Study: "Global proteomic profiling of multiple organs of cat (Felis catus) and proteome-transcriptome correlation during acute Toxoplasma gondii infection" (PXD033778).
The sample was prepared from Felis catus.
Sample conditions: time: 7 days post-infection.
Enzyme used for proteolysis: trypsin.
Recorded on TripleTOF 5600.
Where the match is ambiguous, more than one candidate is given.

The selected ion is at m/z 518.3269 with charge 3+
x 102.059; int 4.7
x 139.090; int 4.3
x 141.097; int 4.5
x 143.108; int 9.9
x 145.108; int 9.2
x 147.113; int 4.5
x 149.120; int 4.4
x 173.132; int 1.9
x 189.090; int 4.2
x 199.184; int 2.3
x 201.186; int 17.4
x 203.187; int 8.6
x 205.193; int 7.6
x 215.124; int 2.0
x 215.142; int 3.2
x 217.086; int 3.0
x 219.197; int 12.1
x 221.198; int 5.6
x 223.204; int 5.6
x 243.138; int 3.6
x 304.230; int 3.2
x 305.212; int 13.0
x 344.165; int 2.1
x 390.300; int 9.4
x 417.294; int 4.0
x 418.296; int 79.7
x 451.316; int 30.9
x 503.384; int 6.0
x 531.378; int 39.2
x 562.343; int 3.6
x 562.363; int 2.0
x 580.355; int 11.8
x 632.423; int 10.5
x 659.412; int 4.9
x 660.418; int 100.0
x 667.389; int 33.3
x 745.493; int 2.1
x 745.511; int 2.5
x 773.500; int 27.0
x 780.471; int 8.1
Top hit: [+304.2054]-LIEILSEK[+304.2054] [99%]
Mods: an iTRAQ 8-plex tag on the N-terminus and an iTRAQ 8-plex tag on K8
Elemental formula: C57[13C]14H125N15[15N]2O20
Calculated mass: 1551.9697 Da
Matched intensity: 73%
Cleavages seen: 7 of 7
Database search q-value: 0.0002
Observed mass: 1551.959 Da
Residues whose order the peaks leave open: none
Matched peaks:
451.32  y1
580.36  y2
667.39  y3
780.47  y4
418.30  b1
531.38  b2
660.42  b3
773.50  b4
562.34  y2-H2O
390.30  a1
503.38  a2
632.42  a3
745.51  a4
305.21  tag ion